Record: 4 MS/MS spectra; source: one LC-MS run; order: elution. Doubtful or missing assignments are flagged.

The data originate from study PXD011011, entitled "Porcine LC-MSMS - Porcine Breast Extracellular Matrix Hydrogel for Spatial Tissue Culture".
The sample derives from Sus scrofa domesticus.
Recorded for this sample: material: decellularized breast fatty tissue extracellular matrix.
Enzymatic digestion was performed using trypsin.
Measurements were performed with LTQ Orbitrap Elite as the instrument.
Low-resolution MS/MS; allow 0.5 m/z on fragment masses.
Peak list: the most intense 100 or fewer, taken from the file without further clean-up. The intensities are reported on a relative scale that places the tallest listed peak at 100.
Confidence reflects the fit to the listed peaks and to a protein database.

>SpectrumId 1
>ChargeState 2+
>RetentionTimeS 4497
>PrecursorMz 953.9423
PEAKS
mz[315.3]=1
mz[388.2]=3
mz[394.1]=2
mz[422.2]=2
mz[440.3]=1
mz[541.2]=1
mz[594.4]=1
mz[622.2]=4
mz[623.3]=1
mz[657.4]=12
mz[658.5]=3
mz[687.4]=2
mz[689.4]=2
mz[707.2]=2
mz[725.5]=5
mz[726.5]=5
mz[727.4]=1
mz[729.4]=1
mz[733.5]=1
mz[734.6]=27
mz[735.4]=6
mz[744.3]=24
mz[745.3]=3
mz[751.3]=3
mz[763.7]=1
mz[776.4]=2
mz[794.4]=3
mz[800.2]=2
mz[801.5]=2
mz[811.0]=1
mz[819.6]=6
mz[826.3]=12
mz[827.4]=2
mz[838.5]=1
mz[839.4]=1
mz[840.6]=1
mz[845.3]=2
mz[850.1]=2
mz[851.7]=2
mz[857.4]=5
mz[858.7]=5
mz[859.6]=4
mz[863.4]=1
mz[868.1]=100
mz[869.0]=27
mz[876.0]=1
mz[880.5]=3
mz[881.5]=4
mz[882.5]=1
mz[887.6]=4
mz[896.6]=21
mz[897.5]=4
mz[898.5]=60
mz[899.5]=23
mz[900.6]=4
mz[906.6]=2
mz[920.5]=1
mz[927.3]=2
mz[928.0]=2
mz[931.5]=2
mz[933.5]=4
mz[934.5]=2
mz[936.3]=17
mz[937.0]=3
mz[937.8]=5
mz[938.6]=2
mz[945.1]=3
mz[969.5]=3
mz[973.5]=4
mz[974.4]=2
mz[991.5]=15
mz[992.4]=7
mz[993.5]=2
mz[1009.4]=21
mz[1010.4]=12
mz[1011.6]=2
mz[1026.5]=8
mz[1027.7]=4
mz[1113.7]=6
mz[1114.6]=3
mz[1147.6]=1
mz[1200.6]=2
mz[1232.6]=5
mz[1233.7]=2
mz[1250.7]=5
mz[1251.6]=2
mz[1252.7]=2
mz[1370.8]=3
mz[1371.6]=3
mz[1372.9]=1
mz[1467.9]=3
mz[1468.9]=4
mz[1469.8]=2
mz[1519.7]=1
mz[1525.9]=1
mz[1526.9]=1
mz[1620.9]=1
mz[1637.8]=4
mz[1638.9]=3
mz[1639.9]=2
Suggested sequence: DGPP[Oxidation]GPP[Oxidation]GSSGAPGSP[Oxidation]GVSGPK
Estimated confidence: likely
Fragment assignments:
ion	m/z
y(4)	388.2
a(7)	622.2
y(7)	657.4
y(7) M+1	658.5
y(17)²⁺	734.6
y(8)	744.3
y(8) M+1	745.3
b(9)-H2O	776.4
b(9)	794.4
y(9)	801.5
y(19)²⁺	819.6
y(20)²⁺	868.1
y(10)-H2O	880.5
y(21)²⁺	896.6
y(10)	898.5
y(10) M+1	899.5
precursor-H2O²⁺	945.1
y(11)	969.5
b(12)-H2O	991.5
b(12)-H2O M+1	992.4
b(12)	1009.4
b(12) M+1	1010.4
y(12)	1026.5
y(12) M+1	1027.7
y(13)	1113.7
y(13) M+1	1114.6
b(15)-H2O	1232.6
b(15)-H2O M+1	1233.7
b(15)	1250.7
b(15) M+1	1251.6
y(16)	1370.8
y(17)	1467.9
y(19)	1637.8
y(19) M+1	1638.9

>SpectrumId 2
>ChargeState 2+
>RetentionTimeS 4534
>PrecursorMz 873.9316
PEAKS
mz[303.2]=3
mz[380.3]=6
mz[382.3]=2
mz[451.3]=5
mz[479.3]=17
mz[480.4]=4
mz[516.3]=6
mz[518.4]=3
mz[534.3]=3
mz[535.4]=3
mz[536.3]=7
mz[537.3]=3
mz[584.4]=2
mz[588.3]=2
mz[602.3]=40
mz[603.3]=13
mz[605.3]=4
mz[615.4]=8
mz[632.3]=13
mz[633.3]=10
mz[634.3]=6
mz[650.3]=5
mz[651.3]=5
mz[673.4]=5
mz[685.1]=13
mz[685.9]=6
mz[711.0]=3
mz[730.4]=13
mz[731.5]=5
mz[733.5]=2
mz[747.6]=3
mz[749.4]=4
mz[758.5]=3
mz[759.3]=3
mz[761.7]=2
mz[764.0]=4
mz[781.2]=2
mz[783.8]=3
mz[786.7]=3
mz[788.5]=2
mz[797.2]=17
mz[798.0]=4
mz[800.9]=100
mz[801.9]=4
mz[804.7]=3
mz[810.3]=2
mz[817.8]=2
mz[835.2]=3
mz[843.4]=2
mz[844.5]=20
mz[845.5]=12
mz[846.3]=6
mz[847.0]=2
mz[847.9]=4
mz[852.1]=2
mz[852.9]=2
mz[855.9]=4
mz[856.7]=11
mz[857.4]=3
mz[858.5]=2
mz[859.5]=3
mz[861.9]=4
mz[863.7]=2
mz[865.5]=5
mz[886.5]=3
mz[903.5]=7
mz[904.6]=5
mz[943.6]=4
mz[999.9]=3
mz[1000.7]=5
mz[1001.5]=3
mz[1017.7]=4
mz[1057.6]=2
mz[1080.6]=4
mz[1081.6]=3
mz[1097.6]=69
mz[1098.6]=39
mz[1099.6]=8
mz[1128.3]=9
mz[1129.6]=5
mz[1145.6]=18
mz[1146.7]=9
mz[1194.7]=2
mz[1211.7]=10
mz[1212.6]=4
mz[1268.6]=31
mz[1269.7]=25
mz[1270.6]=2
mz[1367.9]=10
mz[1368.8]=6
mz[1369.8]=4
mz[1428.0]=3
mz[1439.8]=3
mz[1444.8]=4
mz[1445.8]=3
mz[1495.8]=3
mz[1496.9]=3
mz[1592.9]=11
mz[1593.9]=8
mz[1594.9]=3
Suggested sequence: GPPGAVGNPGVNGAP[Oxidation]GEAGR
Estimated confidence: likely
Fragment assignments:
ion	m/z
y(3)	303.2
b(5)	380.3
a(6)	451.3
b(6)	479.3
b(6) M+1	480.4
b(7)-H2O	518.4
b(7)	536.3
b(7) M+1	537.3
y(6)	602.3
y(6) M+1	603.3
b(8)-H2O	632.3
b(8)	650.3
y(7)	673.4
y(8) or b(9)-NH3	730.4
y(18)²⁺	797.2
y(9)	844.5
b(11)-NH3	886.5
b(11)	903.5
b(11) M+1	904.6
y(10)	943.6
b(13)-NH3	1057.6
y(12)-NH3	1080.6
y(12)-NH3 M+1	1081.6
y(12)	1097.6
y(12) M+1	1098.6
b(14)	1145.6
b(14) M+1	1146.7
y(13)	1211.7
y(13) M+1	1212.6
y(14)	1268.6
y(14) M+1	1269.7
y(15)	1367.9
y(15) M+1	1368.8
b(17)	1444.8
b(17) M+1	1445.8
y(17)	1495.8
y(17) M+1	1496.9
y(18)	1592.9
y(18) M+1	1593.9

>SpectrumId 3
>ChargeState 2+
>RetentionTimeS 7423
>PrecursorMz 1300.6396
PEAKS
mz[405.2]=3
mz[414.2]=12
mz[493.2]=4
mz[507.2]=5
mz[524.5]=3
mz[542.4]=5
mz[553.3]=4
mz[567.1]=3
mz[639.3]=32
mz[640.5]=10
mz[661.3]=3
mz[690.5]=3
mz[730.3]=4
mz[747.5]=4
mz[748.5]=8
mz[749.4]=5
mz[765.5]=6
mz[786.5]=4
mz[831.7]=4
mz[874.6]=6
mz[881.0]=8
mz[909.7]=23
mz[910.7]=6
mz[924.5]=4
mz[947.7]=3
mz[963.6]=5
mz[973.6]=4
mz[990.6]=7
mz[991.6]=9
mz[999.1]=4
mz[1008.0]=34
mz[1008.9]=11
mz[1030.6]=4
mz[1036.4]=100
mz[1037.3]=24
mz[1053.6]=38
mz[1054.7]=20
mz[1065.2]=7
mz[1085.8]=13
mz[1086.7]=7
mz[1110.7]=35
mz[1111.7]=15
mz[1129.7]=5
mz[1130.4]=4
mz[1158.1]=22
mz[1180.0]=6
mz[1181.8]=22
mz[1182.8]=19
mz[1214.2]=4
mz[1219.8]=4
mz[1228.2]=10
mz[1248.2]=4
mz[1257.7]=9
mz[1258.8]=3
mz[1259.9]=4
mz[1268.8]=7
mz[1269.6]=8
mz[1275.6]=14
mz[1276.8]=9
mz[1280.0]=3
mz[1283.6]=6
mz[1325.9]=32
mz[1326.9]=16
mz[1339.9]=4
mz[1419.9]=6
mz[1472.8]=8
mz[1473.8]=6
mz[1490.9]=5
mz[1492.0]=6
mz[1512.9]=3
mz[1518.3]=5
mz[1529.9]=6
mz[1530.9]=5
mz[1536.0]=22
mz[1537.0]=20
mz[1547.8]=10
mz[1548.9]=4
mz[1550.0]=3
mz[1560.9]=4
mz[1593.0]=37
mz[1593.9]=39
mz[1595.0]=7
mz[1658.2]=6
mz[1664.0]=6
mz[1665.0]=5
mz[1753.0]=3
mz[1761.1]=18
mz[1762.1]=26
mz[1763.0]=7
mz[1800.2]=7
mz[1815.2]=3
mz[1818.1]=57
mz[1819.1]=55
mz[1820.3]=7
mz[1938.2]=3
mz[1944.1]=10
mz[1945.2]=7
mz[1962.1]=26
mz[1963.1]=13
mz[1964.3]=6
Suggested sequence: GNDGSVGPVGPAGPIGSAGPP[Oxidation]GFPGAP[Oxidation]GPK
Estimated confidence: possible
Fragment assignments:
ion	m/z
b(5)-NH3 or y(4)	414.2
y(6)-H2O	524.5
y(6)	542.4
y(7)	639.3
y(7) M+1	640.5
b(9)-H2O	765.5
y(8)	786.5
a(11) or y(21)²⁺	909.7
b(12)-H2O	990.6
b(12)-NH3	991.6
y(24)²⁺	1036.4
y(11)	1053.6
y(11) M+1	1054.7
y(25)²⁺	1085.8
y(12)	1110.7
y(12) M+1	1111.7
y(13)	1181.8
y(13) M+1	1182.8
b(15)-H2O	1257.7
y(14)	1268.8
b(15)	1275.6
y(15)	1325.9
y(15) M+1	1326.9
b(17)	1419.9
b(18)-H2O	1472.8
b(18)	1490.9
b(18) M+1	1492.0
b(19)-H2O	1529.9
y(17)	1536.0
y(17) M+1	1537.0
b(19)	1547.8
b(19) M+1	1548.9
y(18)	1593.0
y(18) M+1	1593.9
y(19)	1664.0
y(19) M+1	1665.0
y(20)	1761.1
y(21)-H2O	1800.2
b(22)	1815.2
y(21)	1818.1
y(21) M+1	1819.1
b(23)-H2O	1944.1
b(23)	1962.1
b(23) M+1	1963.1

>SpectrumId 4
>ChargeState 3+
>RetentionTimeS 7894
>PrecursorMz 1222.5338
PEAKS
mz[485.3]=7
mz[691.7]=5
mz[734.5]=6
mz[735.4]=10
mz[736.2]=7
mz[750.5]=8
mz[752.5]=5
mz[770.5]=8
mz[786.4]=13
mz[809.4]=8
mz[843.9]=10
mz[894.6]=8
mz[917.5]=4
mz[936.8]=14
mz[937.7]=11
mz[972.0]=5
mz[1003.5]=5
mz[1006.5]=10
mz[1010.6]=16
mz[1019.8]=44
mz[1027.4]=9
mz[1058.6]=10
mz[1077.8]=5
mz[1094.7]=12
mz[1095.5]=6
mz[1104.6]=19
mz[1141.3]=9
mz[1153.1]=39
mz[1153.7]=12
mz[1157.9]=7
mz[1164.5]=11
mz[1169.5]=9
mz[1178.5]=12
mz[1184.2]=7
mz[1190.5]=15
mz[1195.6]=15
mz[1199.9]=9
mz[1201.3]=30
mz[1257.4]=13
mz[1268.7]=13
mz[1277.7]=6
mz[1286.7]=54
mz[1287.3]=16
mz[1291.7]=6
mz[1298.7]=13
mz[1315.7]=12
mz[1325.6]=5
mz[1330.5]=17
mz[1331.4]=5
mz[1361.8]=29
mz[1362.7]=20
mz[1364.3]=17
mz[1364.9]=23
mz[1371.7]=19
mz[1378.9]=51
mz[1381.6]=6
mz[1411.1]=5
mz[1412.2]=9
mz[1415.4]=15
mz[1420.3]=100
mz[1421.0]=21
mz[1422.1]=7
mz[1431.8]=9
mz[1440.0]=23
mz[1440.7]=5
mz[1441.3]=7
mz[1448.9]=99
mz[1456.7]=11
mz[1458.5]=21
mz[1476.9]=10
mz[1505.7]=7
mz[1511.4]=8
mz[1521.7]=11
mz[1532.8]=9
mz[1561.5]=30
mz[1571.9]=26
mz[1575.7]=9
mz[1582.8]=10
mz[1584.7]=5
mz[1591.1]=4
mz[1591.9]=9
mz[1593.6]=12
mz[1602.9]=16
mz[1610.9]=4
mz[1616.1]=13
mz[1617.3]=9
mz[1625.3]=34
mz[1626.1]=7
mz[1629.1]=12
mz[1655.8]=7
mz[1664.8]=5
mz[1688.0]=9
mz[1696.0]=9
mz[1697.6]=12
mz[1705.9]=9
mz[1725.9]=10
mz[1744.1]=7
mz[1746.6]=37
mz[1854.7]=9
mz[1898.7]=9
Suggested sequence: GSQGSQGPAGPP[Oxidation]GPP[Oxidation]GPP[Oxidation]GPPGPSGGGYDFGYEGDFYR
Estimated confidence: possible
Alternatives: GSQGSQGPAGPP[Oxidation]GPP[Oxidation]GPPGPP[Oxidation]GPSGGGYDFGYEGDFYR, unlikely; GSQGSQGPAGPP[Oxidation]GP[Oxidation]PGPP[Oxidation]GPPGPSGGGYDFGYEGDFYR, unlikely
Localization is not certain.
Fragment assignments, assuming the first:
ion	m/z
y(3)	485.3
b(9)-H2O	752.5
b(9)	770.5
y(6)	786.4
b(10)-H2O	809.4
y(8)	1006.5
y(19)²⁺	1019.8
b(13)	1094.7
y(21)²⁺	1104.6
y(22)²⁺	1153.1
y(9)	1153.7
b(28)²⁺	1199.9
b(29)²⁺	1257.4
y(10)	1268.7
y(25)-H2O²⁺	1277.7
y(25)²⁺	1286.7
b(16)	1361.8
b(16) M+1	1362.7
y(27)²⁺	1371.7
y(28)²⁺	1420.3
y(11)	1431.8
y(29)²⁺	1448.9
y(31)²⁺	1532.8
y(32)²⁺	1561.5
b(18)	1571.9
y(14)-H2O	1584.7
b(35)²⁺	1591.1
y(14)	1602.9
b(19)-H2O	1610.9
y(33)²⁺	1625.3
b(36)-H2O²⁺	1655.8
b(36)²⁺	1664.8
y(35)²⁺	1697.6
b(20)	1725.9
b(37)²⁺	1746.6